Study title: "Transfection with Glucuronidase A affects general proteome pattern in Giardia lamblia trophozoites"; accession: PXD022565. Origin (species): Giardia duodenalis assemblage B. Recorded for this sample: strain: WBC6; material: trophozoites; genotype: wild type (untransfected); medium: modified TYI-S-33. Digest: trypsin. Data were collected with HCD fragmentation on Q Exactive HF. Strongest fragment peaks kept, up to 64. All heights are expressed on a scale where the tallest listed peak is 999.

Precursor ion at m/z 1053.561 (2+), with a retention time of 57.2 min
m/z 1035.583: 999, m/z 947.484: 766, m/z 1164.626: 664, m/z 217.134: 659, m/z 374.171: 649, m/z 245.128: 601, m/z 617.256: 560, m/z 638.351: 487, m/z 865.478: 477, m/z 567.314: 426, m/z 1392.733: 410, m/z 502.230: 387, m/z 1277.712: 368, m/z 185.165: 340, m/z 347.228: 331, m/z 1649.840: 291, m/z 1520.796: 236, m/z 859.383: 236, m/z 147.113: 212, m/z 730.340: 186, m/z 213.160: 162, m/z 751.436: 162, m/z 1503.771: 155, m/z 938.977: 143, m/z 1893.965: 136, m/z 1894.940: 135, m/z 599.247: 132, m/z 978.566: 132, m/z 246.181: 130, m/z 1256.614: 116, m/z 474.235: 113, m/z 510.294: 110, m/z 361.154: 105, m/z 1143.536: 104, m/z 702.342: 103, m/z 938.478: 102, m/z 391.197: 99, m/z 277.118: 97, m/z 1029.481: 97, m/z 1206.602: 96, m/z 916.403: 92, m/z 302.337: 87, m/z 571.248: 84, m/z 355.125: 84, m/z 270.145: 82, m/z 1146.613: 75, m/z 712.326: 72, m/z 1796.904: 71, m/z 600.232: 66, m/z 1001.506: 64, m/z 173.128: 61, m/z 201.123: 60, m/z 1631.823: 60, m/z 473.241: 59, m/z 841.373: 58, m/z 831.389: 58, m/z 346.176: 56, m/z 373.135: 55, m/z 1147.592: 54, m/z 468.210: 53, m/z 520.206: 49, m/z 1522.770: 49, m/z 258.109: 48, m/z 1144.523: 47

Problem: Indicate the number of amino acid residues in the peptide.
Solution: It contains 19 residues.

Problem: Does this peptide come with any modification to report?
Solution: No, none to report.

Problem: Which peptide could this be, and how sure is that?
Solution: {"VIPFEQDLEGLNIAGYTVK": "secure"}

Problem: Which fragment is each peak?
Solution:
147.11 → y(1)
173.13 → int TV-CO
185.17 → a(2)
201.12 → int TV
213.16 → b(2)
217.13 → int PF-CO
245.13 → int PF
246.18 → y(2)
258.11 → int EQ
277.12 → int FE
347.23 → y(3)
355.13 → int EQD-H2O
373.14 → int EQD
374.17 → int PFE
502.23 → int PFEQ
510.29 → y(4)
520.21 → int FEQD
567.31 → y(5)
617.26 → int PFEQD
638.35 → y(6)
730.34 → int PFEQDL
751.44 → y(7)
865.48 → y(8)
938.48 → y(17)-H2O(2+)
938.98 → y(17)-NH3(2+)
947.48 → y(17)(2+)
978.57 → y(9)
1035.58 → y(10)
1146.61 → y(11)-H2O
1147.59 → y(11)-NH3
1164.63 → y(11)
1277.71 → y(12)
1392.73 → y(13)
1503.77 → y(14)-NH3
1520.80 → y(14)
1522.77 → b(14)-NH3
1631.82 → y(15)-H2O
1649.84 → y(15)
1796.90 → y(16)
1893.97 → y(17)

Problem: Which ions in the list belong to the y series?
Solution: y1, y2, y3, y4, y5, y6, y7, y8, y9, y10, y11, y12, y13, y14, y15, y16 and y17.

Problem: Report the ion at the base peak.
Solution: The ion observed at m/z 1035.583 is y(10). It represents the last 10 residues (GLNIAGYTVK), charge 1+.

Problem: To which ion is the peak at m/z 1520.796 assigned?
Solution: Assignment for m/z 1520.796: y(14), i.e. the last 14 residues (QDLEGLNIAGYTVK), charge 1+.